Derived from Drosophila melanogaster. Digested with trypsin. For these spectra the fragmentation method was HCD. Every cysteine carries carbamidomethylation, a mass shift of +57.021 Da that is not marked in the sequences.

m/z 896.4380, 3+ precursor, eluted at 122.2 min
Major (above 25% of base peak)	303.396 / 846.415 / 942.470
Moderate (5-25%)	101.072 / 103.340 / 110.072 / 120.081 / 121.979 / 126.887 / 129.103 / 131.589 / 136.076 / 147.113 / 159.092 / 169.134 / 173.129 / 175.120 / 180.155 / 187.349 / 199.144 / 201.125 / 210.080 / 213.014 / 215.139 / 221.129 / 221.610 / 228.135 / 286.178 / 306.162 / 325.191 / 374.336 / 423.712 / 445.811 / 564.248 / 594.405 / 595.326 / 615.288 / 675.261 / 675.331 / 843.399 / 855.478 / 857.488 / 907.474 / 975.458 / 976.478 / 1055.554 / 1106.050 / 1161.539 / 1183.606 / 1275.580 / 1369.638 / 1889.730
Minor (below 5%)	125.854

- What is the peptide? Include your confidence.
  SGSFVHDIVLQTQNWEPGKEEMR
Reliability: 99%

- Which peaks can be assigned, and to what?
  101.072 immonium Q; 110.072 immonium H; 120.081 immonium F; 159.092 immonium W; 175.120 y1; 306.162 y2; 423.712 y7 2+; 564.248 y4; 615.288 b6; 843.399 b8; 846.415 y7; 942.470 b9; 975.458 y8; 1055.554 b10; 1161.539 y9; 1183.606 b11; 1275.580 y10